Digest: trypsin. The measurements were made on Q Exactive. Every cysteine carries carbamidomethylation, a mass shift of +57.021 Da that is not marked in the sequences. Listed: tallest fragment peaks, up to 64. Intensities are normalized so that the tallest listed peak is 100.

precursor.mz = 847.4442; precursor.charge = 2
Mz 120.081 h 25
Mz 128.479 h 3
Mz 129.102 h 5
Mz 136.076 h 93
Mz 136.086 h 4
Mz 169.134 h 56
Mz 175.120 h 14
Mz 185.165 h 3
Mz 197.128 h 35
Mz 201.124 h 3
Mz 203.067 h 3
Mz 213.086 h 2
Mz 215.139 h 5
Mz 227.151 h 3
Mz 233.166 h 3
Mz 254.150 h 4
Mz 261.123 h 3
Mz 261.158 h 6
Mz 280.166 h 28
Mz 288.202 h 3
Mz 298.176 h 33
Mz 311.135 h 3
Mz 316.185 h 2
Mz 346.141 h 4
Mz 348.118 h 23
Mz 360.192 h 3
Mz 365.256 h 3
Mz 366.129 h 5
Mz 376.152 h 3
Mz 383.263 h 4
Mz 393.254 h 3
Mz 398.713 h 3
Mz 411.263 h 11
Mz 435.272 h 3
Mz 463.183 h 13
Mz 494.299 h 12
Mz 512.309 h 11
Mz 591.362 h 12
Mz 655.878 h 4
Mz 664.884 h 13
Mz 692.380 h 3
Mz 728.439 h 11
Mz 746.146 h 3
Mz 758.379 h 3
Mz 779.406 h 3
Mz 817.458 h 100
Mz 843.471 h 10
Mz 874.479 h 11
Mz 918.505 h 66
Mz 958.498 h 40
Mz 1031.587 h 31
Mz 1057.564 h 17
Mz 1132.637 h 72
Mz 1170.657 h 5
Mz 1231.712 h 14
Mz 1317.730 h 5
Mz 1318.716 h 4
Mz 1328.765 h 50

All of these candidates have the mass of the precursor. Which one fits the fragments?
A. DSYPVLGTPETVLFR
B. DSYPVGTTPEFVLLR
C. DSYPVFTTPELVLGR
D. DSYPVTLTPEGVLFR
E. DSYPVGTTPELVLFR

Option D: DSYPVTLTPEGVLFR. The number of matched b and y ions is 9 for A, 9 for B, 8 for C, 13 for D and 9 for E.

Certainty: confident, 99%
Annotation: y1 = 175.120, y3 = 435.272, y5 = 591.362, y7 = 817.458, y8 = 918.505, y9 = 1031.587, y10 = 1132.637, y11 = 1231.712, y12 = 1328.765, y12++ = 664.884, b2 = 203.067, b3 = 366.129, b4 = 463.183, y12-H2O++ = 655.878, b3-H2O = 348.118, b7-H2O = 758.379, PV-CO internal = 169.134, PV internal = 197.128, VT internal = 201.124, TL internal = 215.139, LF-CO internal = 233.166, YP internal = 261.123, LF internal = 261.158, PVT-H2O internal = 280.166, PVT internal = 298.176, TLT internal = 316.185, YPV internal = 360.192, PVTL internal = 411.263, PVTLT internal = 512.309, imm. F = 120.081, imm. Y = 136.076